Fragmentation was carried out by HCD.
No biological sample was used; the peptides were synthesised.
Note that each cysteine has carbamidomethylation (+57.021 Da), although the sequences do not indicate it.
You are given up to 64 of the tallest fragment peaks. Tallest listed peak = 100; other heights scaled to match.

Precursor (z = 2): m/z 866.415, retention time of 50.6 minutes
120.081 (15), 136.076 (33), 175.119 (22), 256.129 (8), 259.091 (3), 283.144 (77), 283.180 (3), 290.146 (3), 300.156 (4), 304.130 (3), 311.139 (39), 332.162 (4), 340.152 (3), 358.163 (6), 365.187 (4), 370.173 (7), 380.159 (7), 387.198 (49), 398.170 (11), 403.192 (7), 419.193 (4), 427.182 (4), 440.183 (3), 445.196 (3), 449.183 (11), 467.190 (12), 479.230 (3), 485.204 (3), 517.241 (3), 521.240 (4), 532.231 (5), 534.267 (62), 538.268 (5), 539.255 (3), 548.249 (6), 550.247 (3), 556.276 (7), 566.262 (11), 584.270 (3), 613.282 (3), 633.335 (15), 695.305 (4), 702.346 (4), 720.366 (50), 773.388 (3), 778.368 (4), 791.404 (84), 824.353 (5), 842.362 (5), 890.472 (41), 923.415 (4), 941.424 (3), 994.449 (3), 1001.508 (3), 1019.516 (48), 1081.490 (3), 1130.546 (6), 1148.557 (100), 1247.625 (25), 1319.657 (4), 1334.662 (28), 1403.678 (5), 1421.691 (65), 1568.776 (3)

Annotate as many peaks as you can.
y1 at 175.12; y2 at 290.15; y3 at 387.20; y4 at 534.27; y5 at 633.34; y6 at 720.37; y7 at 791.40; y8 at 890.47; y9 at 1019.52; y10 at 1148.56; y11 at 1247.63; y12 at 1334.66; y13 at 1421.69; b2 at 311.14; b3 at 398.17; b4 at 485.20; b5 at 584.27; b7 at 842.36; b8 at 941.42; y4-NH3 at 517.24; y7-H2O at 773.39; y9-H2O at 1001.51; y10-H2O at 1130.55; y13-H2O at 1403.68; b3-H2O at 380.16; b4-H2O at 467.19; b5-H2O at 566.26; b6-H2O at 695.31; b7-H2O at 824.35; b8-H2O at 923.42; b9-H2O at 994.45; b10-H2O at 1081.49; a2 at 283.14; a3 at 370.17; a5 at 556.28; int. EE at 259.09; int. EVA at 300.16; int. VEE-H2O at 340.15; int. VEE at 358.16; imm F at 120.08; imm Y at 136.08

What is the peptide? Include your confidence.
YFSSVEEVASVFPDR - very strong, 99%

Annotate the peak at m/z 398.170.
Ion: b3. m/z: 398.170. Corresponds to the first 3 residues (YFS), charge 1+.

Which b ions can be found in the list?
b2, b3, b4, b5, b7 and b8.

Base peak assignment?
The identity of the m/z 1148.557 peak is y10: the last 10 residues (EEVASVFPDR), charge 1+.